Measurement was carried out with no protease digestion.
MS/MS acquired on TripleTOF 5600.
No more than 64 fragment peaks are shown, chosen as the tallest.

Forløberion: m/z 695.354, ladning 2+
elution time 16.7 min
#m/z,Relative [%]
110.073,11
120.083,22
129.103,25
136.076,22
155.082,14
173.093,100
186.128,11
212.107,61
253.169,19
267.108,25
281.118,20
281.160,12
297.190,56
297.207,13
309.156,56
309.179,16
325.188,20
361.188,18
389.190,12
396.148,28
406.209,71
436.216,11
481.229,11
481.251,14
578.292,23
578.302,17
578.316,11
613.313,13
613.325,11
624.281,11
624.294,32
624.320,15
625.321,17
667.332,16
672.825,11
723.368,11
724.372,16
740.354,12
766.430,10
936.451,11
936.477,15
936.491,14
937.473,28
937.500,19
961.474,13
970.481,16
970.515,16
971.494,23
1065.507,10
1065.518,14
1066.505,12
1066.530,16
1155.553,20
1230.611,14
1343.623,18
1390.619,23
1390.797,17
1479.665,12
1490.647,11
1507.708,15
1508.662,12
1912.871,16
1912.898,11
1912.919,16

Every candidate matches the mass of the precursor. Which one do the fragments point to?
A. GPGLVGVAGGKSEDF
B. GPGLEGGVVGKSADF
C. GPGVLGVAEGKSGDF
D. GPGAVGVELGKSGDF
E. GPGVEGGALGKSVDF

Choice B (GPGLEGGVVGKSADF). In terms of matched b and y ions, the counts are 5 for A, 9 for B, 3 for C, 5 for D and 3 for E.

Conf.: 99%
Interpreted peaks: 120.08 [F immonium], 155.08 [b2], 212.11 [b3], 281.12 [y2], 297.19 [a4], 325.19 [b4], 436.22 [b5-H2O], 624.29 [y6], 667.33 [b8], 723.37 [y7], 936.48 [y10], 1065.52 [y11], 1066.53 [y11 iso1]